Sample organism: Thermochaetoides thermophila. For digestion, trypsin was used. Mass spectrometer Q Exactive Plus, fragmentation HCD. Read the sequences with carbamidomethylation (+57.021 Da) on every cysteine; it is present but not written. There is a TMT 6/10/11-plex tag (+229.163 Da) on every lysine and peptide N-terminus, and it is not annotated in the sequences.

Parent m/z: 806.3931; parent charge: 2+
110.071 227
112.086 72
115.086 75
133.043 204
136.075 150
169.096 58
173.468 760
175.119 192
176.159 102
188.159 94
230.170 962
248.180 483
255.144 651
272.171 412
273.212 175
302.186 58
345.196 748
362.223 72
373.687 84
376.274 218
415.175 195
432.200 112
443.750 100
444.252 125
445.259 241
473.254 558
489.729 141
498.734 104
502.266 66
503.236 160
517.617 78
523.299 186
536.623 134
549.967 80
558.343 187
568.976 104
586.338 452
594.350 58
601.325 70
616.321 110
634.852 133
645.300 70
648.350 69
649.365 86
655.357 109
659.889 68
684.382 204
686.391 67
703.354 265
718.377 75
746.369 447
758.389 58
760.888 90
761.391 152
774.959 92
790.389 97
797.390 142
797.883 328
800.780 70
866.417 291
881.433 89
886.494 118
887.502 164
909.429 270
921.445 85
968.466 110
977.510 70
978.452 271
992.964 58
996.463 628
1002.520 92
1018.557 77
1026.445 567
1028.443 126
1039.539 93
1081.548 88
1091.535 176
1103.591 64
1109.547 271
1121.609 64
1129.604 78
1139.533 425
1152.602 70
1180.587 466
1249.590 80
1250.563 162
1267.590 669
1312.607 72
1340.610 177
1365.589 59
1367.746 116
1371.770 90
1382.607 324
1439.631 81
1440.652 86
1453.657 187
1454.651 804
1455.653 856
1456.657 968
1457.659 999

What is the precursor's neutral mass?
From (m/z − 1.00728) × 2 we get 1610.772 Da.

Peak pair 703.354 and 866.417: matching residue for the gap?
Subtraction gives 163.063, which matches the residue mass of tyrosine (Y) (163.063).

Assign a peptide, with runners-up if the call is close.
DQLCYSIACPR
Confidence: 0.99
Competing matches: -

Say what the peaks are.
ion	m/z
y1+	175.12
y2+	272.17
y3+	432.20
y4+	503.24
y5+	616.32
y6+	703.35
y7+	866.42
y8+	1026.45
y9+	1139.53
y10+	1267.59
b1+	345.20
b2+	473.25
b3+	586.34
b4+	746.37
b5+	909.43
b6+	996.46
b7+	1109.55
b8+	1180.59
b9+	1340.61
y2-NH3+	255.14
y3-NH3+	415.18
y10-NH3+	1250.56
b6-H2O+	978.45
b7-H2O+	1091.54
a2+	445.26
a3+	558.34
a4+	718.38
a5+	881.43
a6+	968.47
a7+	1081.55
p-H2O++	797.39
p-NH3++	797.88
imm. R-NH3	112.09
imm. C(cam)	133.04
imm. Y	136.08
intact tag	230.17

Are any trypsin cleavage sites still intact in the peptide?
Zero missed sites.

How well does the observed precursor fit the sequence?
Calculated m/z 806.3947 implies an error of -1.9 ppm.

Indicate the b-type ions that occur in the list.
b1, b2, b3, b4, b5, b6, b7, b8 and b9.